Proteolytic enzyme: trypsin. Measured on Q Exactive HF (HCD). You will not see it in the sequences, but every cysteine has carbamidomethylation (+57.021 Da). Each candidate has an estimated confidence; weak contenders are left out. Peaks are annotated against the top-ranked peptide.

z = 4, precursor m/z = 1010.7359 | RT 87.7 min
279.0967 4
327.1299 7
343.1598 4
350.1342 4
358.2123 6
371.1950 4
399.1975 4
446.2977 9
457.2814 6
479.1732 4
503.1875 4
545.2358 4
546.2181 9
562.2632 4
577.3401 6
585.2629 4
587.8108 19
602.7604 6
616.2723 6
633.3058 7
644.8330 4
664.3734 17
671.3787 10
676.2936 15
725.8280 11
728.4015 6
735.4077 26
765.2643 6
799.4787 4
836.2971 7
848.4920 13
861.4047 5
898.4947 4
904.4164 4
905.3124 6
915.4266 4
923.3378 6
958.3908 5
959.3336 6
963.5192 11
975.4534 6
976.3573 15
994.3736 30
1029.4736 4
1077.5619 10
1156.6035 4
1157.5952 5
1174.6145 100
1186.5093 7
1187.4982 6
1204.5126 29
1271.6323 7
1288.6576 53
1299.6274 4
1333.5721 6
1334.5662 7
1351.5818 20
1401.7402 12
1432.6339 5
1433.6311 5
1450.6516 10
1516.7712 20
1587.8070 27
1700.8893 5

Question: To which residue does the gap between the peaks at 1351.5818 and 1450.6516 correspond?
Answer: The difference is 99.0698, which corresponds to valine (V), residue mass 99.0684.

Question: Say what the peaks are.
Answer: 446.2977 (y(4)), 577.3401 (y(5)), 664.3734 (y(6)), 735.4077 (y(7)), 848.4920 (y(8)), 963.5192 (y(9)), 1077.5619 (y(10)), 1174.6145 (y(11)), 587.8108 (y(11) 2+), 1288.6576 (y(12)), 644.8330 (y(12) 2+), 1401.7402 (y(13)), 1516.7712 (y(14)), 1587.8070 (y(15)), 1700.8893 (y(16)), 279.0967 (b(2)), 350.1342 (b(3)), 479.1732 (b(4)), 765.2643 (b(7)), 923.3378 (b(9)), 994.3736 (b(10)), 1204.5126 (b(12)), 1351.5818 (b(13)), 1450.6516 (b(14)), 1156.6035 (y(11)-H2O), 1157.5952 (y(11)-NH3), 1271.6323 (y(12)-NH3), 976.3573 (b(10)-H2O), 1186.5093 (b(12)-H2O), 1333.5721 (b(13)-H2O), 1334.5662 (b(13)-NH3), 1432.6339 (b(14)-H2O), 1433.6311 (b(14)-NH3), 327.1299 (internal-PND), 343.1598 (internal-DIN), 358.2123 (internal-PLF), 371.1950 (internal-VVDG), 399.1975 (internal-NGNI), 457.2814 (internal-PLFV), 671.3787 (internal-PLFVVD)

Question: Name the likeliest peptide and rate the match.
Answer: YDAEGNDASAPLFVVDGVAYNGNIADINPNDIASMSVLK (99%)

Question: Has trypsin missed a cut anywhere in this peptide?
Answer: Zero missed sites.